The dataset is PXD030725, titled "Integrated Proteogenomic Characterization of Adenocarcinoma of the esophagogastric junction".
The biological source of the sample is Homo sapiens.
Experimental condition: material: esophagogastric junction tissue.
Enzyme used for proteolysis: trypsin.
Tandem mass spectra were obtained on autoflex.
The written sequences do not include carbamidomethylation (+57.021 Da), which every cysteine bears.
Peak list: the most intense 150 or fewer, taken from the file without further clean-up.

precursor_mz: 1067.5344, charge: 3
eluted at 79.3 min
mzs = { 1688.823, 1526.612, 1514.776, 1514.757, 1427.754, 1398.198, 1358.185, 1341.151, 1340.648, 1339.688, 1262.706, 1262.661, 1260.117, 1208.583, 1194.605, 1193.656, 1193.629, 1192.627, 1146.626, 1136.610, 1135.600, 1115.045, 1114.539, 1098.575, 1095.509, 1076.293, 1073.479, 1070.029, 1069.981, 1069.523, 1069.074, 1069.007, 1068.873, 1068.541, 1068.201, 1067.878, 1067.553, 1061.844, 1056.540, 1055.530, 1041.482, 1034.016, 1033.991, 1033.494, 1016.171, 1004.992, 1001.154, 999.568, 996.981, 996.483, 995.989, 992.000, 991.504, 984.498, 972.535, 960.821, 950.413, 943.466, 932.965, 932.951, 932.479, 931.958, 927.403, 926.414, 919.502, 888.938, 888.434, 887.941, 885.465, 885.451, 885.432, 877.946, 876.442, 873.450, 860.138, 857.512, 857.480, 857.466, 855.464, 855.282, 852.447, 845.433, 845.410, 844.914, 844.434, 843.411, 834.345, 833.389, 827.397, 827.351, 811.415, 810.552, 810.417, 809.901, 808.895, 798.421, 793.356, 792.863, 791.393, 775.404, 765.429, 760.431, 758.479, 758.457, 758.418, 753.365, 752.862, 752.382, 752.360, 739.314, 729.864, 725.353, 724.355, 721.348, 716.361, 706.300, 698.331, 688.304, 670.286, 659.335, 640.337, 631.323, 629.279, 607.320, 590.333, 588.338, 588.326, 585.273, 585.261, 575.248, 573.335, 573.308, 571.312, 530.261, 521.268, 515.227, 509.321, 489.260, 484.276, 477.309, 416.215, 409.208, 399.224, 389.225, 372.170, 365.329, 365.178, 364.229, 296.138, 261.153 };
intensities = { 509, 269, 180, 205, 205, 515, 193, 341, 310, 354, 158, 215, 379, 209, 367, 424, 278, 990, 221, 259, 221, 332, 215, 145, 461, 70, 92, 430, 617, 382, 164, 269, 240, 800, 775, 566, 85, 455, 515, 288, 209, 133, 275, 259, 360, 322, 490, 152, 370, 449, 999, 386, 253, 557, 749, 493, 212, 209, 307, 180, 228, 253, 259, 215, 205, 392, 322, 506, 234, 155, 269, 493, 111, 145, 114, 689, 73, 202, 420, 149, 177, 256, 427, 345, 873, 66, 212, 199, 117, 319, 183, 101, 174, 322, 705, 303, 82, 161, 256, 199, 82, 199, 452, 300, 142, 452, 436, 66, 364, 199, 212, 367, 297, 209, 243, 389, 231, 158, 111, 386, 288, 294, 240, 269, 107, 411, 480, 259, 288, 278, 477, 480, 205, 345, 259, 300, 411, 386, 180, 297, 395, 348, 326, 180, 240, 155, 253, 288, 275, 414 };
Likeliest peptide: SAHLLPEHIFDGEGLASSFGYDVAVVDLNK (confidence 99%)
Chemical formula: C145H218N36O46
Calculated monoisotopic mass: 3199.5826 Da
Precursor mass error: -0.4 ppm
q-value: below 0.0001
Stretches of unproven order: S1-H3, L4-H8, I9-F10, D11-G12, V23-V25, D27-L28, N29-K30
What each peak is:
261.153	y2
489.260	y4
588.338	y5
857.512	y8
972.535	y9
1135.600	y10
1192.627	y11
1339.688	y12
877.946	y17++
296.138	b3
885.465	b8
573.308	b10++
659.335	b12++
752.360	b14++
808.895	b15++
844.434	b16++
887.941	b17++
1004.992	b19++
1033.494	b20++
1115.045	b21++
571.312	y5-NH3
995.989	b19-H2O++
857.466	a8
1061.844	precursor-NH3+++
752.862	b14++ isotope
753.365	b14++ 2nd isotope
888.434	b17++ isotope
888.938	b17++ 2nd isotope
996.483	b19-H2O++ isotope
996.981	b19-H2O++ 2nd isotope
1033.991	b20++ isotope
1136.610	y10 isotope
1193.629	y11 isotope